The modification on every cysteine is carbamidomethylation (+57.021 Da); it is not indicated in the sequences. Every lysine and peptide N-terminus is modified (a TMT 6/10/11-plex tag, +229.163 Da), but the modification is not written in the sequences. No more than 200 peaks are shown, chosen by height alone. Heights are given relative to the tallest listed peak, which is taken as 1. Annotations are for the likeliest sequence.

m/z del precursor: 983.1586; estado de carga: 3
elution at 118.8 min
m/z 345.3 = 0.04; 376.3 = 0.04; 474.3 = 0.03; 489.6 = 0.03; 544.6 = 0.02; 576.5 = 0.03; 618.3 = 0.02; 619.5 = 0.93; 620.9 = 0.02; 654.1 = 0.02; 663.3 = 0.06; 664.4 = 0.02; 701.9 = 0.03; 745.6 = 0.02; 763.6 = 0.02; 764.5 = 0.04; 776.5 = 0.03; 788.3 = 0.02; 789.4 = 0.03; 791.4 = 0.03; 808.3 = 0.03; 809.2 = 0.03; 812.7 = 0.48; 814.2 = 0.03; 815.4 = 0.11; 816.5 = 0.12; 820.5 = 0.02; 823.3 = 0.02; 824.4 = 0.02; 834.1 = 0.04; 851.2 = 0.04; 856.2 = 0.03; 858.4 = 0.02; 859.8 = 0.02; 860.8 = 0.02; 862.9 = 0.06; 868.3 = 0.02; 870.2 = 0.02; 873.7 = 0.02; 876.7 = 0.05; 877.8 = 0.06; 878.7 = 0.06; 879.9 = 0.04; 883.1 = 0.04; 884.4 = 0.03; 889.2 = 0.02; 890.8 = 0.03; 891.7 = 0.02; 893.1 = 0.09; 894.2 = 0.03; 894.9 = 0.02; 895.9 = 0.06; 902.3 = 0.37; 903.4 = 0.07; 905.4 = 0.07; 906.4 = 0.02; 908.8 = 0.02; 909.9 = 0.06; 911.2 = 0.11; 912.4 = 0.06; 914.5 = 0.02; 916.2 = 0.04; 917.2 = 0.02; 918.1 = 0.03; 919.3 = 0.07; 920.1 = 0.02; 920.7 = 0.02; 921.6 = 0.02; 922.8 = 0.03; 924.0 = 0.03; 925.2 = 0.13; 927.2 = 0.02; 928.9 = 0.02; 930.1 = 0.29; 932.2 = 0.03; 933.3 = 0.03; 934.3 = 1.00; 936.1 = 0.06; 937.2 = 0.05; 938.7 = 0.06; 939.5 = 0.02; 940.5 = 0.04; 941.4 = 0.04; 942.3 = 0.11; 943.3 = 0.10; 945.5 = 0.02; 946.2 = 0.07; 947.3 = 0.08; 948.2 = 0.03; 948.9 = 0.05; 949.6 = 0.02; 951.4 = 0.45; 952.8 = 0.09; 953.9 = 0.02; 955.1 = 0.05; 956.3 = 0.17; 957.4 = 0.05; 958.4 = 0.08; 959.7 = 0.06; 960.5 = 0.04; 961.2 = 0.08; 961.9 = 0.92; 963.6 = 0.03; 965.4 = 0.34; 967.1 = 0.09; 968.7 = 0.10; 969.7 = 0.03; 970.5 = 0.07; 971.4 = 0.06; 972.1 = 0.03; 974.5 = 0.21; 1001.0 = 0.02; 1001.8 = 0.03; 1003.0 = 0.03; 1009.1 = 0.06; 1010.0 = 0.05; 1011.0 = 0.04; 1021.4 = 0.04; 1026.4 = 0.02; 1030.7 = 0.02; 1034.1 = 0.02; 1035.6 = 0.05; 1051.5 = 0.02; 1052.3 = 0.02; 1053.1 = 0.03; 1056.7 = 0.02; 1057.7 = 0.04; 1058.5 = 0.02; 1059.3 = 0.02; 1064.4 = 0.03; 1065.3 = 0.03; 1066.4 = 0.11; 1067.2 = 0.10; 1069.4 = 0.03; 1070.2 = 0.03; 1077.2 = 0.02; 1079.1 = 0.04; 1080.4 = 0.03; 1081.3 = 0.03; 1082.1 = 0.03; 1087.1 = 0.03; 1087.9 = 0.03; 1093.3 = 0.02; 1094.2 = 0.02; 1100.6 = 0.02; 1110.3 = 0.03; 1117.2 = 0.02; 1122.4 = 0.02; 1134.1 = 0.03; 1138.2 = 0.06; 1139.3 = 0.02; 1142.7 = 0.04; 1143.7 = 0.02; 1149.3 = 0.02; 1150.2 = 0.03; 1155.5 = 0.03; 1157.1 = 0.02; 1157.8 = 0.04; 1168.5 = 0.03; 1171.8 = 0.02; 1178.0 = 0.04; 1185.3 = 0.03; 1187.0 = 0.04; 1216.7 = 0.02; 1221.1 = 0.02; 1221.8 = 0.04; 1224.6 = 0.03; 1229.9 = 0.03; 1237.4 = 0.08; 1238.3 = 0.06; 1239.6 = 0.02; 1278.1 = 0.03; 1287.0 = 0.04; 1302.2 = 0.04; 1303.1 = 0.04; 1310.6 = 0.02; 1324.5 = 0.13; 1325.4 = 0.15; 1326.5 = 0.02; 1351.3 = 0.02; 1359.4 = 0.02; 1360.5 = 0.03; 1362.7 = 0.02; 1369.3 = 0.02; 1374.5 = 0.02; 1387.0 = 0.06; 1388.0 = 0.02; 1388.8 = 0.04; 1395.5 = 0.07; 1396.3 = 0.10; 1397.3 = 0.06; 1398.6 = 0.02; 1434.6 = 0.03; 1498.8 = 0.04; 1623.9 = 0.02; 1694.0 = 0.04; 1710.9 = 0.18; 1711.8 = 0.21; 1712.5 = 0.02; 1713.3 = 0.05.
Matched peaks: 376.3 y1, 576.5 y3, 618.3 b4, 619.5 b7++, 791.4 y5, 812.7 b11++, 1237.4 y18++ or b7, 1324.5 y9, 1623.9 b11, 1710.9 y13, 1711.8 y13 13C
Rank 1: DESGFKDPSSDWEMSQSSIK [0.99]
Formula: C119[13C]12H202N27[15N]3O44S
Theoretical neutral mass: 2946.4526 Da
Error: +0.5 ppm
Intensity explained: 17%
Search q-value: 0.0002
From protein: Cell division cycle protein 16 homolog (CDC16, Q13042)
Residues: 110-129
Neutral mass: 2946.454 Da
Order not shown by the fragments: D1-G4, F5-D7, P8-D11, W12-S15, Q16-S17, S18-I19

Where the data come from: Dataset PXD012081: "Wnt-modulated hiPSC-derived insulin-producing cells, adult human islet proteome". Material from Homo sapiens was analysed. Experimental condition: run type: fraction series; material: hiPSC-derived pancreatic endocrine cells and adult pancreatic islets (mixed in TMT pool); extract: basic pH reversed-phase peptide fraction. Digestion protease: trypsin. Spectra from Orbitrap Fusion, fragmentation method CID. Fragments were measured at unit resolution, so match them within 0.5 m/z.